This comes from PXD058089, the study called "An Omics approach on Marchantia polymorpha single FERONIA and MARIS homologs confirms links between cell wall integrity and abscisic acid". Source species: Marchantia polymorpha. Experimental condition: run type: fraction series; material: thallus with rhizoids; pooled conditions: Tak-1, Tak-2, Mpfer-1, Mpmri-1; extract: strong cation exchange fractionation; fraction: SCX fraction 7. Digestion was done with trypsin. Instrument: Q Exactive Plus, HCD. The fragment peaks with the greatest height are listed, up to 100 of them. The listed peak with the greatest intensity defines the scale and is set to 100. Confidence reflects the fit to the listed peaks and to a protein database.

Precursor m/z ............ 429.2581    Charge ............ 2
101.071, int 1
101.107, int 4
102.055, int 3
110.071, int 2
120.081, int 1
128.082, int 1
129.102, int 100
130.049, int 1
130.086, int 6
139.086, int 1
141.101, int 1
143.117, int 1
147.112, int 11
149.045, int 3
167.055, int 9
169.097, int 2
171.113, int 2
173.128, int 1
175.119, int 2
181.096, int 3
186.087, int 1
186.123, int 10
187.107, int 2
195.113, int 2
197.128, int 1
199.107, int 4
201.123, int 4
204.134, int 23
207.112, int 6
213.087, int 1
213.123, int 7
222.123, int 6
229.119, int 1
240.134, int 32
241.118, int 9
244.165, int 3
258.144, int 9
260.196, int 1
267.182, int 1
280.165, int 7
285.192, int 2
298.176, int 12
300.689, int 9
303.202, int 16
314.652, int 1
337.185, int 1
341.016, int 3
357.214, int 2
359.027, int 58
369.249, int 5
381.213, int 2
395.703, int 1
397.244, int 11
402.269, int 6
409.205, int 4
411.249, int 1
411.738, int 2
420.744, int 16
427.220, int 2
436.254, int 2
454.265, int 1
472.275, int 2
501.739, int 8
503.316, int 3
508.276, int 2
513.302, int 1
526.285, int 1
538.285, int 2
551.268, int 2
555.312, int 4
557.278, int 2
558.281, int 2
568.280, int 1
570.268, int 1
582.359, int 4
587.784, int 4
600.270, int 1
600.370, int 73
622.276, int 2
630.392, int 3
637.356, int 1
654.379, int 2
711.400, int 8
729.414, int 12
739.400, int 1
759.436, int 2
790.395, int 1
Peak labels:
| m/z | ion |
|---|---|
| 147.112 | y1 +K |
| 204.134 | y2 +G |
| 303.202 | y3 +V |
| 402.269 | y4 +V |
| 503.316 | y5 +T |
| 600.370 | y6 +P |
| 300.689 | y6(2+) |
| 729.414 | y7 +E |
| 258.144 | b2 +KE |
| 555.312 | b5 +PTV |
| 654.379 | b6 +V |
| 711.400 | b7 +G |
| 129.102 | y1-H2O |
| 130.086 | y1-NH3 |
| 186.123 | y2-H2O |
| 187.107 | y2-NH3 |
| 285.192 | y3-H2O |
| 582.359 | y6-H2O |
| 240.134 | b2-H2O |
| 241.118 | b2-NH3 |
| 337.185 | b3-H2O |
| 538.285 | b5-NH3 |
| 637.356 | b6-NH3 |
| 101.107 | a1 |
| 420.744 | parent-NH3(2+) |
| 171.113 | PT-CO internal |
| 173.128 | TV-CO internal |
| 181.096 | PT-H2O internal |
| 199.107 | PT internal |
| 201.123 | TV internal |
| 280.165 | PTV-H2O internal |
| 298.176 | PTV internal |
| 357.214 | TVVG internal |
| 397.244 | PTVV internal |
| 427.220 | EPTV internal |
| 454.265 | PTVVG internal |
| 102.055 | imm(E) |
Best candidate: KEPTVVGK 99%
Modifications: none
Observed mass: 856.502 Da
Residues the ladder does not order: none